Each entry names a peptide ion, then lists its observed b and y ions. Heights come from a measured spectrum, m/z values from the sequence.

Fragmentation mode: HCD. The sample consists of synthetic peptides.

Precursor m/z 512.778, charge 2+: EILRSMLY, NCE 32
182.081 100 y1
243.134 6 b2
295.165 17 y2
513.238 14 y4
599.351 11 b5
669.339 13 y5
730.392 53 b6
782.423 56 y6
843.476 46 b7
895.507 4 y7

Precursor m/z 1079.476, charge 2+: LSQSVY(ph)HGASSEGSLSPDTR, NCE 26
175.119 4 y1
276.167 100 y2
416.214 4 b4
488.246 37 y4
575.278 41 y5
758.312 6 b6
822.339 18 y15++
832.416 24 y8
871.873 7 y16++
895.371 21 b7
915.389 26 y17++
952.392 7 b8
979.418 4 y18++
1022.934 19 y19++
1023.430 19 b9
1048.491 14 y10
1135.523 17 y11
1206.560 6 y12
1263.581 30 y13
1326.536 15 b12
1400.640 28 y14
1670.706 7 b16
1882.786 19 b18

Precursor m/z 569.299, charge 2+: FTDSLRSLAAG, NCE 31
147.076 42 y2
218.114 11 y3
249.123 39 b2
364.150 5 b3
404.203 5 b7++
451.182 2 b4
460.745 7 b8++
496.264 9 b9++
531.783 4 b10++
574.331 15 y6
687.415 12 y7
720.367 7 b6
774.447 28 y8
807.400 10 b7
889.474 100 y9
920.484 23 b8
990.521 34 y10
991.521 60 b9

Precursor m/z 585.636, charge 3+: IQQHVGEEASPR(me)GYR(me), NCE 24
242.150 32 b2
370.208 6 b3
417.733 17 y7++
507.267 15 b4
575.286 75 y10++
606.336 20 b5
624.820 44 y11++
693.350 58 y12++
757.379 100 y13++
921.442 6 b8

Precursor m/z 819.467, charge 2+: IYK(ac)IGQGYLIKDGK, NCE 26
147.113 4 y1
204.134 16 y2
277.155 5 b2
319.161 15 y3
447.260 100 b3
560.344 21 b4
596.340 4 y11++
673.424 6 y6
681.393 36 y12++
745.424 5 b6
762.925 25 y13++
802.446 2 b7
836.488 2 y7
893.509 17 y8
965.509 4 b8
1021.568 7 y9
1078.593 71 b9
1191.677 47 b10
1361.779 13 y12
1434.799 11 b12

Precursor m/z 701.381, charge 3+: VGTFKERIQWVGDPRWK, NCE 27
147.113 2 y1
258.145 1 b3
530.301 2 b9++
586.346 30 y4
623.341 2 b10++
662.351 1 b6
672.875 3 b11++
701.373 100 y5
758.394 2 y6
758.899 28 b13++
785.418 2 y12++
849.465 1 y13++
923.000 1 y14++